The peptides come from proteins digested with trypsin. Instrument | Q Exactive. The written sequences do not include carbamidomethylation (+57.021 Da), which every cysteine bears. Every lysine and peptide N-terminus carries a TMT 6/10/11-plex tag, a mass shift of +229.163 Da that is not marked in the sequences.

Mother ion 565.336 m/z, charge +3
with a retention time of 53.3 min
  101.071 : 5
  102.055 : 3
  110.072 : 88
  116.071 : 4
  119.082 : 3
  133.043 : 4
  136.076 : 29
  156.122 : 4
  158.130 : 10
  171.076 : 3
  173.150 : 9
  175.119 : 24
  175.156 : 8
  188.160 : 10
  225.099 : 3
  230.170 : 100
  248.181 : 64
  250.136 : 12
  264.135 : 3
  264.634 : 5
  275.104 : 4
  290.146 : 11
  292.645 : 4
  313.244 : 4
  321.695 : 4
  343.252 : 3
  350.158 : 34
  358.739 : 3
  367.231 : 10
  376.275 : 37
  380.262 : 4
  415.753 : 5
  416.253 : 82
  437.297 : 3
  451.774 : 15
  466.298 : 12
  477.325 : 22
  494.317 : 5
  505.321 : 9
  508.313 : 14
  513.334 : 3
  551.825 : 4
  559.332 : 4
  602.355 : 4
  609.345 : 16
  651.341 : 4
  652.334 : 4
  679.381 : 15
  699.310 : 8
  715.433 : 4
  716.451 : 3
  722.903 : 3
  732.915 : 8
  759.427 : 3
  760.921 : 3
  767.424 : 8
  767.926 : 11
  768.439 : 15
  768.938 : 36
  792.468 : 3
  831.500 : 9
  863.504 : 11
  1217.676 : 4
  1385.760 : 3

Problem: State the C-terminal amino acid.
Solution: Lysine, symbol K.

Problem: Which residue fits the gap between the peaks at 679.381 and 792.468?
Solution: The distance between the peaks is 113.087, which fits the residue mass of leucine or isoleucine (L/I), 113.084.

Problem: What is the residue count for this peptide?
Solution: The peptide has 9 residues.

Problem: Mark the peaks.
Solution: 102.06 imm(E); 230.17 whole tag; 358.74 b2^2; 376.28 y1; 416.25 b3^2; 451.77 b4^2; 477.33 y2; 508.31 b5^2; 551.83 b6^2; 559.33 precursor-H2O^3; 609.35 b7^2; 679.38 y4; 792.47 y5; 831.50 b3; 863.50 y6; 1217.68 b7

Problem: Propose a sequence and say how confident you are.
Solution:
1) KEDALSDTK - confident

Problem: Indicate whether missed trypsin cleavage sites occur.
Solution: The sequence shows 1: after K1.

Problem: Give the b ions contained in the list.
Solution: b2, b3, b4, b5, b6 and b7.

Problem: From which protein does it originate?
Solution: Clusterin (CLU, A0ABI7ZKA1), residues 91 to 99.